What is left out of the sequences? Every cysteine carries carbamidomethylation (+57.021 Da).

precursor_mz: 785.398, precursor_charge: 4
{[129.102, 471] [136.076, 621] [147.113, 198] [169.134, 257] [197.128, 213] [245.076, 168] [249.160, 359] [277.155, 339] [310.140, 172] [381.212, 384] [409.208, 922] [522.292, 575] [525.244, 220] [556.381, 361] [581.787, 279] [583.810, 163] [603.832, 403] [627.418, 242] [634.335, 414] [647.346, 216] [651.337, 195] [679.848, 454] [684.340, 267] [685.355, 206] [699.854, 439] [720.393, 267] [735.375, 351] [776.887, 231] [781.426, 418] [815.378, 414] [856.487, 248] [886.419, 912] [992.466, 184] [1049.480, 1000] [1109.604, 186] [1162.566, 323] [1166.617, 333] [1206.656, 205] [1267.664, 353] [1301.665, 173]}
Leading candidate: SKIVEYLQSYDEITAMTGD[-18.0106]GVNDAPALKK (prob. 0.35)
Assigned peaks:
147.113  y1
556.381  y5
627.418  y6
856.487  y8
1109.604  y11
1166.617  y12
583.810  y12^2
1267.664  y13
634.335  y13^2
699.854  y14^2
735.375  y15^2
720.393  b6
129.102  y1-18
776.887  y16-18^2
136.076  imm Y

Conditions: The material is from Mus musculus. The sample: genotype: wild type; material: skeletal muscle; extract: integral membrane fraction (carbonate-extracted); time: adult. Proteolytic enzyme: trypsin.